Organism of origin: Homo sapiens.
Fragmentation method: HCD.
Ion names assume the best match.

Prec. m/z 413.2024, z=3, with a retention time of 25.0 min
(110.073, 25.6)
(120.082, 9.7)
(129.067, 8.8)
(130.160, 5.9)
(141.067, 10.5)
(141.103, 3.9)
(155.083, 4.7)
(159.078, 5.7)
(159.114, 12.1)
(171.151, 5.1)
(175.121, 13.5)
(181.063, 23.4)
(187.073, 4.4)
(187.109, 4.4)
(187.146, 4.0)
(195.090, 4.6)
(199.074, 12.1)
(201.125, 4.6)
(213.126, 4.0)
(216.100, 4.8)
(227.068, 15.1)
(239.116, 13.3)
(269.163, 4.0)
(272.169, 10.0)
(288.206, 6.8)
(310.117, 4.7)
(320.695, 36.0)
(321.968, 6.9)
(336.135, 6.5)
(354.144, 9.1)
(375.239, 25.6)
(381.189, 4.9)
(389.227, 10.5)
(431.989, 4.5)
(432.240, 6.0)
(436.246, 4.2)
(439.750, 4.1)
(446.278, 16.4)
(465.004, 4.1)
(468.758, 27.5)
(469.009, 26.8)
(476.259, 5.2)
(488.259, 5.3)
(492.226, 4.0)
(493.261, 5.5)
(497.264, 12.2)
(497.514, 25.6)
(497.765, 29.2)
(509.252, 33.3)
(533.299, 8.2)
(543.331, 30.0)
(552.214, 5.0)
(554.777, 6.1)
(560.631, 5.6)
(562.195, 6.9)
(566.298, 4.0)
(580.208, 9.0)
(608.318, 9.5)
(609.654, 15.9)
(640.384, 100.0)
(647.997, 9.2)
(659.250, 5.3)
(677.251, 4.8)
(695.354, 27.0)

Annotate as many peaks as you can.
175.121 y1, 288.206 y2, 375.239 y3, 446.278 y4, 543.331 y5, 272.169 y5^2+, 640.384 y6, 320.695 y6^2+, 389.227 y7^2+, 439.750 y8^2+, 497.264 y9^2+, 554.777 y10^2+, 488.259 y9-H2O^2+, 227.068 b2-H2O, 580.208 b5-H2O, 141.067 AS-H2O internal, 159.078 AS internal, 201.125 SL internal, 239.116 TH internal, 336.135 DTH-H2O internal, 354.144 DTH internal, 110.073 imm(H)

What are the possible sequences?
EDDTHPPASLR 99%

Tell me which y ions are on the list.
y1, y2, y3, y4, y5, y6, y7, y8, y9 and y10.

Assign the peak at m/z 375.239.
The peak at m/z 375.239 is y3: the last 3 residues (SLR), charge 1+.

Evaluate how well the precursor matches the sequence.
With a calculated m/z of 413.1984, the error comes to +9.6 ppm.

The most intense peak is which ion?
Ion y6 is the peak at m/z 640.384: the last 6 residues (PPASLR), charge 1+.